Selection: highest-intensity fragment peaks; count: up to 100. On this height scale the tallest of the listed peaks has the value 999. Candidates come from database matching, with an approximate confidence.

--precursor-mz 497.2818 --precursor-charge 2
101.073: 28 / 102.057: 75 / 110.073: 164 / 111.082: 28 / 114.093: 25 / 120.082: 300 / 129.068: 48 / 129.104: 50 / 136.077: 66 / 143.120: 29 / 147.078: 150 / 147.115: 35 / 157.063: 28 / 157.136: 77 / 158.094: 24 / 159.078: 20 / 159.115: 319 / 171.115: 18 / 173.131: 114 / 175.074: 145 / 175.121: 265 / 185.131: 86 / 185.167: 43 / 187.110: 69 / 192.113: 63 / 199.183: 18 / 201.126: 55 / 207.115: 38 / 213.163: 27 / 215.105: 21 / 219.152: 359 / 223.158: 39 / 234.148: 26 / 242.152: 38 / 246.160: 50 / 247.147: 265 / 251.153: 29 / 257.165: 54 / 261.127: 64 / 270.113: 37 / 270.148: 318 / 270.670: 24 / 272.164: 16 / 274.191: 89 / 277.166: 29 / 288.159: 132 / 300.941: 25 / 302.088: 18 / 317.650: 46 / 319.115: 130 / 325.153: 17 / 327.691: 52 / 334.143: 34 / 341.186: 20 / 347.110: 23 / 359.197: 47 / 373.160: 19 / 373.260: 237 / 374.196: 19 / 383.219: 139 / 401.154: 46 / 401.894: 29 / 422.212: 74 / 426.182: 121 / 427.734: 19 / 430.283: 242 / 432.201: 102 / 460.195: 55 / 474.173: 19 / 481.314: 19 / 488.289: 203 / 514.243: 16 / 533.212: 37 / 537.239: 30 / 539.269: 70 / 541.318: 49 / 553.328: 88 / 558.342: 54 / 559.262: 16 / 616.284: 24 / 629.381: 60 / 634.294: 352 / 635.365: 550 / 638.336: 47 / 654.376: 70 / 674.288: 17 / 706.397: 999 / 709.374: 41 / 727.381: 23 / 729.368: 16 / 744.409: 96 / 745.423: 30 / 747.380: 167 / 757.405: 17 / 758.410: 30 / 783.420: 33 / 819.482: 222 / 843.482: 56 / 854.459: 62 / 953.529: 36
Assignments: 120.082 -> imm F; 147.078 -> a2; 157.063 -> b2-H2O; 158.094 -> y1-NH3; 175.074 -> b2; 175.121 -> y1; 257.165 -> y2-NH3; 270.148 -> b3-H2O; 272.164 -> int SIA; 274.191 -> y2; 288.159 -> b3; 334.143 -> int AFD; 341.186 -> b4-H2O; 359.197 -> b4; 373.260 -> y3; 488.289 -> y4; 635.365 -> y5; 706.397 -> y6; 819.482 -> y7
Best hit: SSIAFDVVR (prob. 90%)
Modifications: none
Calculated monoisotopic mass: 992.5291 Da
Matched intensity: 42%
Neutral mass: 992.549 Da
Stretches of unproven order: none

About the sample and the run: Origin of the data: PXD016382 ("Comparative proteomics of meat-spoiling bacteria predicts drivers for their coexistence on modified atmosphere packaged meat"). Sample details: material: bacterial cells; medium: meat simulation medium; time: exponential growth phase. Protease: trypsin. These are HCD spectra acquired on Q Exactive HF-X.